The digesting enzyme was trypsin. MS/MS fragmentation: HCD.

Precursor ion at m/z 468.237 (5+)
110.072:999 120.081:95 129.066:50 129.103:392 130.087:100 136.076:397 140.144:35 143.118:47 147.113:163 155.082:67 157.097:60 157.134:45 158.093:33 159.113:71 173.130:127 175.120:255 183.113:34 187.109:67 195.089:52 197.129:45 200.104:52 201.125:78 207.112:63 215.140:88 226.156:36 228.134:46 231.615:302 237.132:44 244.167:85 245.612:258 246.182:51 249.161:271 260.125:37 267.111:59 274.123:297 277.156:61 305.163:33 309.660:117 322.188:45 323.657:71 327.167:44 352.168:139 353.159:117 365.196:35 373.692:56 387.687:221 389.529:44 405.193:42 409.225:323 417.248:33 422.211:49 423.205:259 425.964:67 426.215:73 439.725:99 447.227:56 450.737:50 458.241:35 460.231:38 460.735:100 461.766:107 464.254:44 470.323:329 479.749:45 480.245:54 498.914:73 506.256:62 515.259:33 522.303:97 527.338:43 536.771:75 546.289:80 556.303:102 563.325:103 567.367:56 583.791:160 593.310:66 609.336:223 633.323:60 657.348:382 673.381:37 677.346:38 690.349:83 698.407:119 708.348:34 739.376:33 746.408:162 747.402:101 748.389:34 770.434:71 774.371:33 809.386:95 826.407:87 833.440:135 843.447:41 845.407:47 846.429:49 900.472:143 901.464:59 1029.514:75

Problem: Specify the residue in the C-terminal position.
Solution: The residue is arginine (R).

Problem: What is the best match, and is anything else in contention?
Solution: HGTGHGVGAALNVHEGPHSISFR
Reliability: very strong, 99%

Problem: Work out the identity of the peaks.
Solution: 110.072 (immonium H); 129.103 (internal GV-28); 409.225 (y3); 274.123 (b6^2+); 423.205 (b10^2+); 245.612 (b5^2+); 175.120 (y1); 609.336 (y5); 387.687 (b9^2+); 583.791 (y10^2+); 900.472 (y8); 352.168 (b8^2+); 173.130 (internal SI-28); 353.159 (b4); 522.303 (y4); 120.081 (immonium F); 690.349 (y12^2+); 201.125 (internal SI); 536.771 (b12^2+); 1029.514 (y9); 498.914 (b16^3+); 323.657 (b7^2+); 155.082 (internal GP); 506.256 (y9-18^2+); 157.097 (internal GV); 633.323 (y11^2+); 267.111 (internal HE); 200.104 (internal GAA); 195.089 (b2); 450.737 (y8^2+); 129.066 (internal GA); 846.429 (y16^2+); 845.407 (b10); 228.134 (internal LN); 322.188 (y2); 479.749 (b11^2+); 389.529 (y10^3+); 843.447 (y7); 183.113 (internal SI-18); 515.259 (y9^2+); 305.163 (y2-17); 158.093 (y1-17); 774.371 (b9)

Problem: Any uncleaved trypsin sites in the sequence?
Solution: Missed sites: 0.

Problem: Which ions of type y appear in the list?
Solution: y1, y2, y3, y4, y5, y7, y8, y9, y10, y11, y12 and y16.